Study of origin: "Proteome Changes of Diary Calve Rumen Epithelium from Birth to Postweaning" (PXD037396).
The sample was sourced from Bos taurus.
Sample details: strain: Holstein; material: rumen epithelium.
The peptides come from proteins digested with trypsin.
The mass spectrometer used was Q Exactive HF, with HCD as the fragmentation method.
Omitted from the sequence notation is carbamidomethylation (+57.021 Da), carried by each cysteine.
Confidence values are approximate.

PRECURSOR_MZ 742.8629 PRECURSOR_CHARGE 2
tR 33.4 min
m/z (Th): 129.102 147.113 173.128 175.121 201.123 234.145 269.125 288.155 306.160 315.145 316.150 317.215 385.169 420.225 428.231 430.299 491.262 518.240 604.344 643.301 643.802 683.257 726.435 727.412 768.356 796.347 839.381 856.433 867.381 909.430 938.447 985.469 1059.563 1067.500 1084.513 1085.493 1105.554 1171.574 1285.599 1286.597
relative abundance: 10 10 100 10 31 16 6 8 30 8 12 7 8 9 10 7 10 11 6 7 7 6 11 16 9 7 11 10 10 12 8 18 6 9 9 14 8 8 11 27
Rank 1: SLSLGDSGHLPDMR
Confidence: 90%
Mods: none | Error: +1.6 ppm | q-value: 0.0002 | Protein match: Plakophilin-3 (PKP3, Q08DQ0) | Protein's organism: Bos taurus | Precursor neutral mass: 1483.711 Da | Residues the ladder does not order: S1-L2, L4-L10, P11-D12
Ions assigned:
* 175.121 = y_1
* 306.160 = y_2
* 518.240 = y_4
* 201.123 = b_2
* 288.155 = b_3
* 173.128 = a_2